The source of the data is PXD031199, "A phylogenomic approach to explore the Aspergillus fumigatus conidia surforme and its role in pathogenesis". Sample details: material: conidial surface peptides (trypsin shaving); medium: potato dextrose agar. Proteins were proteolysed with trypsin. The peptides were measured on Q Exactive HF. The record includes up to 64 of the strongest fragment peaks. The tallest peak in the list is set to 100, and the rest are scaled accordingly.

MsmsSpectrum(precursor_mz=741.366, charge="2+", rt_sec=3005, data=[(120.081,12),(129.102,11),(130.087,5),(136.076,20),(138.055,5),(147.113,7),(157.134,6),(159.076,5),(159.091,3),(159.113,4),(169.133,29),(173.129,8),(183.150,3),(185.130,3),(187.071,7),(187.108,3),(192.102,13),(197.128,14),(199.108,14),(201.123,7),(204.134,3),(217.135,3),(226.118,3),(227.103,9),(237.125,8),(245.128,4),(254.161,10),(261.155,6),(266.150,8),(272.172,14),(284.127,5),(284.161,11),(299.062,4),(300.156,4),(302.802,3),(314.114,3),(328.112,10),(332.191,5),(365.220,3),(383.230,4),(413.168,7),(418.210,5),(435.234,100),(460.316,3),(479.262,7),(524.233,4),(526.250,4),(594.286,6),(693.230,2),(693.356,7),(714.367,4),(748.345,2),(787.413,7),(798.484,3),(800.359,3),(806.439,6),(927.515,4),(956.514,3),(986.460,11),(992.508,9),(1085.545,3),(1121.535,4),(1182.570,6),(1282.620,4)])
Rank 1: DAIPVSVSYDPRY
Estimated confidence: 98%
Modifications: none; Elemental formula: C67H100N16O22; Peptide ends: one end was not made by the enzyme
Ion assignments:
ion	m/z
y3	435.234
Imm-Y	136.076
internal PVS	284.161
y8	986.460
internal PVS-H2O	266.150
b2	187.071
y10	1182.570
a2	159.076
y3-NH3	418.210
b3	300.156
internal PVSV	383.230
y6	800.359